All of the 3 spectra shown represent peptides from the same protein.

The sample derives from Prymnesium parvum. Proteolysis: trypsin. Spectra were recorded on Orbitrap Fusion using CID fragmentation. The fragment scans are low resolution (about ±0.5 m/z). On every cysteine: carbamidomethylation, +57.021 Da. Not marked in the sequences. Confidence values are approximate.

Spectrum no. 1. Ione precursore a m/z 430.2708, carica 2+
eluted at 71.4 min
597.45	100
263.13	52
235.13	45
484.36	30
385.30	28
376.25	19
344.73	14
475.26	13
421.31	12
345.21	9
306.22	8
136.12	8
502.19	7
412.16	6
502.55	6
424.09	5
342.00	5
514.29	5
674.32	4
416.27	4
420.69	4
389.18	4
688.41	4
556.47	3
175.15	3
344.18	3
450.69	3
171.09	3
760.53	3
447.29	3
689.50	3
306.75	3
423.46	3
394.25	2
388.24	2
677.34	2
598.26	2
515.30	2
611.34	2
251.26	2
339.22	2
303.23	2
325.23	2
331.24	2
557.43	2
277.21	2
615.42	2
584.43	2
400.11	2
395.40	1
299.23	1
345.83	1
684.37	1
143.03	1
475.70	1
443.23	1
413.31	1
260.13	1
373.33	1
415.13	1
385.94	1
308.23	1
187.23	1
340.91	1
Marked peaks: imm(Y) (136.12) | y1 (175.15) | a2 (235.13) | b2 (263.13) | b3 (376.25) | y3 (385.30) | p-H2O++ (421.31) | a4 (447.29) | b4 (475.26) | y4 (484.36) | y5 (597.45) | y5 isotope (598.26) | y6 (760.53)
Candidates, best first:
1) VYLVPLR	99%

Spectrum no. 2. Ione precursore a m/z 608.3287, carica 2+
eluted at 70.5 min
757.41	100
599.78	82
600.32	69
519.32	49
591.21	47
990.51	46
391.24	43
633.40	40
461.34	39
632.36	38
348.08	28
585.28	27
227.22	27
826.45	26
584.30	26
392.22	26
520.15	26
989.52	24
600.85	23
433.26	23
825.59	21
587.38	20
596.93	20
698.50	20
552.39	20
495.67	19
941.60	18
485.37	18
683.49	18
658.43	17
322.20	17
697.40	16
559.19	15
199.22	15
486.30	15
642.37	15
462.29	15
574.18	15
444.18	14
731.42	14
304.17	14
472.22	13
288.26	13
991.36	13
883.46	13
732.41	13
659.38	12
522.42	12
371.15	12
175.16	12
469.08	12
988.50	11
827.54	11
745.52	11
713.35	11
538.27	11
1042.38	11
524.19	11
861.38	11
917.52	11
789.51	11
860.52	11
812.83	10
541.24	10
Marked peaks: y1 (175.16) | a2 (199.22) | b2 (227.22) | y2 (304.17) | y3 (391.24) | b4 (485.37) | y4 (519.32) | b5 (584.30) | p-H2O++ (599.78) | p-NH3++ (600.32) | y5 (632.36) | b6 (697.40) | y6 (731.42) | b7 (825.59) | y7 (860.52) | y8 (989.52)
Candidates, best first:
1) ILEEVLQSER	99%

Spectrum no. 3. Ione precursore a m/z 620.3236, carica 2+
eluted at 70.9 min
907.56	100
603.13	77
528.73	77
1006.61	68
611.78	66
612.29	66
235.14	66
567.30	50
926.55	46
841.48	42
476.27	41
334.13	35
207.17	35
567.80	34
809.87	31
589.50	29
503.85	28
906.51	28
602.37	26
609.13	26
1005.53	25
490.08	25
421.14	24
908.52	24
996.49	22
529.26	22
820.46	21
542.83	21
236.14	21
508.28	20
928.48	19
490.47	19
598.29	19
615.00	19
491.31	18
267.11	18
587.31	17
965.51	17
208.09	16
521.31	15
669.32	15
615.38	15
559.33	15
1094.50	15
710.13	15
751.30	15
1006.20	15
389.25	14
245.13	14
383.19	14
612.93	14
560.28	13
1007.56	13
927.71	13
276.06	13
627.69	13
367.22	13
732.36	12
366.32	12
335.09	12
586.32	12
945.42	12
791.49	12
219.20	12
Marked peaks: a2 (207.17) | b2 (235.14) | y2 (276.06) | b3 (334.13) | y3 (389.25) | b4 (421.14) | b5 (508.28) | p-H2O++ (611.78) | p-NH3++ (612.29) | y6 or b7-H2O (732.36) | y8 (906.51) | y9 (1005.53)
Candidates, best first:
1) AYVSSLETLEK	99%

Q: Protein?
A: Uncharacterized protein (AB1Y20_018941, A0AB34JT83).

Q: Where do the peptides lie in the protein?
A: ILEEVLQSER (164-173), AYVSSLETLEK (174-184), VYLVPLR (185-191).

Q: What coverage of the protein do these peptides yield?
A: 4%, that is 28 of 634 residues.